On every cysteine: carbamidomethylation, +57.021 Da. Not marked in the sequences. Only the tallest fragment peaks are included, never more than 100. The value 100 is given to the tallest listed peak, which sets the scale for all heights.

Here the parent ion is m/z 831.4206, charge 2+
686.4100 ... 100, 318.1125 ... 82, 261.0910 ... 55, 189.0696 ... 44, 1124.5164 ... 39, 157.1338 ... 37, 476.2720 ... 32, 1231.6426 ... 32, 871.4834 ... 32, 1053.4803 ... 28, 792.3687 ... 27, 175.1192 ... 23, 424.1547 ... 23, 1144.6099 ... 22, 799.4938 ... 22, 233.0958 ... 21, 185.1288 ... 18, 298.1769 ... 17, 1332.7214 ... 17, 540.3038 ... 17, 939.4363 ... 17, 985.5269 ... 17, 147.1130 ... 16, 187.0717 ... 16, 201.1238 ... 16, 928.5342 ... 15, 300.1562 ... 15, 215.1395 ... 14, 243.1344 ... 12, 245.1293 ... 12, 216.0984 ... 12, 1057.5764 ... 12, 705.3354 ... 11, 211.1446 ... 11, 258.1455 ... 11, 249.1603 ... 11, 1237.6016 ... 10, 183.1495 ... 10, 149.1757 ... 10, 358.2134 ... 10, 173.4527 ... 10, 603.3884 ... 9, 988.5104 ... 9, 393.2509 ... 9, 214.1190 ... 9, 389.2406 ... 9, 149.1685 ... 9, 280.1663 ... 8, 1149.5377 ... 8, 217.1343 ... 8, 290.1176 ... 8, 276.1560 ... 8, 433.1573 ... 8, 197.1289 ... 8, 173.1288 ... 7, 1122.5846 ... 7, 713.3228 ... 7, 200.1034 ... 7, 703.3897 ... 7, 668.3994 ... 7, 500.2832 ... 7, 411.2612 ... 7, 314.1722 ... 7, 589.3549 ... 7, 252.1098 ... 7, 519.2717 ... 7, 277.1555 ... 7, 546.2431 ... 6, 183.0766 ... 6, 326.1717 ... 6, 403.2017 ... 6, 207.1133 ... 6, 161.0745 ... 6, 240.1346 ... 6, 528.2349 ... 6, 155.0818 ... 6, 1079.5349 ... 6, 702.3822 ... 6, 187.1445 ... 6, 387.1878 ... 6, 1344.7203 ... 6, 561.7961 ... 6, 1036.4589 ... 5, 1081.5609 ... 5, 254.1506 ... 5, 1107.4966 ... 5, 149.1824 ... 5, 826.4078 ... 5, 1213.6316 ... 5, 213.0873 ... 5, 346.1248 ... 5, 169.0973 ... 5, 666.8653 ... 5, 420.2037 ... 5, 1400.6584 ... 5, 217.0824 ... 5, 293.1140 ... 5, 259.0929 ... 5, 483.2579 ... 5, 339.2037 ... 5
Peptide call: MGELSSEELPLSLEK
Confidence: 99%
Molecular formula: C71H120N16O27S | Mass error: +2.2 ppm | Matched intensity: 40% | Bond coverage: 13 of 14 | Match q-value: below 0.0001 | Protein: tRNA uridine 5-carboxymethylaminomethyl modification enzyme MnmG 2 (mnmG2, Q8RI88) | Taxon: Fusobacterium nucleatum | Order not shown by the fragments: M1-G2
Identified fragments: y1 at 147.1130, a2 at 161.0745, b2 at 189.0696, y2-H2O at 258.1455, y2 at 276.1560, int. PLS-H2O at 280.1663, a3 at 290.1176, int. PLS at 298.1769, int. GEL at 300.1562, b3 at 318.1125, int. SEE at 346.1248, int. GELS at 387.1878, y3 at 389.2406, int. LPLS at 411.2612, int. SSEE at 433.1573, y4 at 476.2720, int. PLSLE at 540.3038, y5 at 589.3549, y6-H2O at 668.3994, y6 at 686.4100, y7 at 799.4938, y8 at 928.5342, y9 at 1057.5764, y10 at 1144.6099, y11-H2O at 1213.6316, y11 at 1231.6426, y12 at 1344.7203

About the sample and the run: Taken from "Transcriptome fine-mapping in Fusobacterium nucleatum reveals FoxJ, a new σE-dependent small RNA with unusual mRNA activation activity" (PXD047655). Source organism: Fusobacterium nucleatum subsp. nucleatum ATCC 23726. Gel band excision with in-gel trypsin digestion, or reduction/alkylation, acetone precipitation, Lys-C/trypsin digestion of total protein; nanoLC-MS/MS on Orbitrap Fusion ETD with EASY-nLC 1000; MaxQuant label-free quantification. Sample conditions: strain: ATCC 23726; material: cells; genome: NZ_CP028109.1. Cleavage enzyme: trypsin. Tandem mass spectra were obtained on Orbitrap Fusion by means of HCD fragmentation.